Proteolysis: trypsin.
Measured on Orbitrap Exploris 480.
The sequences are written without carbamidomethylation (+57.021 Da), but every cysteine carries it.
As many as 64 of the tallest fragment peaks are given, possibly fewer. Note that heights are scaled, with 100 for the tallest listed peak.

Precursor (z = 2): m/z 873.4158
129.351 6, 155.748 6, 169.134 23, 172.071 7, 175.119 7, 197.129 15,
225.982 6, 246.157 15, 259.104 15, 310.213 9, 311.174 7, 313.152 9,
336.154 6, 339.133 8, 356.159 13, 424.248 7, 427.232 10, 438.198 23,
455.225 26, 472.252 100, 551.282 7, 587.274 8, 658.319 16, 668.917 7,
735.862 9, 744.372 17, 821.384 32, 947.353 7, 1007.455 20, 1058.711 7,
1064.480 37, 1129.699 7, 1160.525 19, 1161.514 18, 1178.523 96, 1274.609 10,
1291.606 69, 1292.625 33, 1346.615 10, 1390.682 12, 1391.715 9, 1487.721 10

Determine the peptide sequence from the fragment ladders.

Precursor: m/z 873.4158; charge: 2+; neutral mass: 1744.817 Da.

y series read C-terminus first; origin at water plus a proton (19.018):
y1 175.119: +156.101 = R
y2 246.157: +71.038 = A
y4 472.252: +226.095 = maybe E + P; order not shown
y5 587.274: +115.022 = D
y6 658.319: +71.045 = A
y7 821.384: +163.065 = Y
y8 1007.455: +186.071 = W
y9 1064.480: +57.025 = G
y10 1178.523: +114.043 = N
y11 1291.606: +113.083 = L/I
y12 1390.682: +99.076 = V
y13 1487.721: +97.039 = P
The gap from the last y ion to the whole peptide (MH+) is 258.10, which corresponds to a mass that would fit E + E

b ladder from the N-terminus, baseline proton = 1.007:
b(n) 259.104: +258.097 = a mass that would fit E + E
b(n) 356.159: +97.055 = P
b(n) 455.225: +99.066 = V

That gives <258.097>PVLNGWYAD<226.095>AR; these steps do not settle the rest. Read L as L or I.

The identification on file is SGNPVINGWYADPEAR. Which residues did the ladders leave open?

- SGN: calculated 258.096, observed 258.097
- PE: calculated 226.095, observed 226.095
Calculated mass 1744.817 Da; observed 1744.817 Da.

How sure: 0.99
Assigned peaks: {"169.134": "int PV-CO", "172.071": "int GN", "175.119": "y1", "197.129": "int PV", "246.157": "y2", "259.104": "b3", "310.213": "int PVI", "311.174": "int NPV", "339.133": "b4-NH3", "356.159": "b4", "427.232": "a5", "438.198": "b5-NH3", "455.225": "b5", "472.252": "y4", "551.282": "b6-NH3", "587.274": "y5", "658.319": "y6", "735.862": "y13-NH3++", "744.372": "y13++", "821.384": "y7", "1007.455": "y8", "1064.480": "y9", "1160.525": "y10-H2O", "1161.514": "y10-NH3", "1178.523": "y10", "1291.606": "y11", "1390.682": "y12", "1487.721": "y13"}